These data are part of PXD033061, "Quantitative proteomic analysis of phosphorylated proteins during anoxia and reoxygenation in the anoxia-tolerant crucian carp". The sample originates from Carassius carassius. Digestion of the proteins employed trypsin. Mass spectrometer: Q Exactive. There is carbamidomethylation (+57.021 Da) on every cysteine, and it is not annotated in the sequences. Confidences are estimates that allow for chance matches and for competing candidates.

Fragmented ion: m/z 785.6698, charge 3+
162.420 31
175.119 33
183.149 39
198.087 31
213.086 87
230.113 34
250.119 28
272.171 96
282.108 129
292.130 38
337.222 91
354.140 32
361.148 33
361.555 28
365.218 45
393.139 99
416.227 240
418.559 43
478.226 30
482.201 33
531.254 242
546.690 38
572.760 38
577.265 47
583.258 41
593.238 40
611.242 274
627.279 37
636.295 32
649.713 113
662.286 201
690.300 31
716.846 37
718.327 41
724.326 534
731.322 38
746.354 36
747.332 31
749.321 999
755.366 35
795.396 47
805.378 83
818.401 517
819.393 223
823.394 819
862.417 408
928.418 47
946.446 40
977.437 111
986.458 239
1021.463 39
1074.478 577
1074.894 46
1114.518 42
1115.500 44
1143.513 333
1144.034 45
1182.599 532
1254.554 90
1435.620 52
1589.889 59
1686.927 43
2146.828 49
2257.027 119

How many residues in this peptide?
Its length is 21 residues.

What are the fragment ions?
175.119 y1
213.086 internal PD
272.171 y2
292.130 internal YQ
354.140 b3
416.227 y4
482.201 b5
531.254 y5
593.238 b6-H2O
611.242 b6
636.295 y12-H3PO4++
662.286 y6
724.326 b7
731.322 y7-H2O
749.321 y7
795.396 a8
805.378 b8-H2O
823.394 b8
862.417 y8
977.437 y9
986.458 b9
1074.478 y10
1114.518 b10
1143.513 y11-H3PO4

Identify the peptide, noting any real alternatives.
TDHGAEIVYQS(ph)PDISMDGSPR
Certainty: 0.99

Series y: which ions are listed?
y1, y2, y4, y5, y6, y7, y8, y9 and y10.

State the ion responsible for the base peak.
Ion y7 is the peak at m/z 749.321: the last 7 residues (SMDGSPR), charge 1+.

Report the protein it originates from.
Microtubule-associated protein (LOC113046791, A0A6P6JUL3, Carassius auratus), residues 697 to 717; the same sequence is also encoded elsewhere (other genes: 1).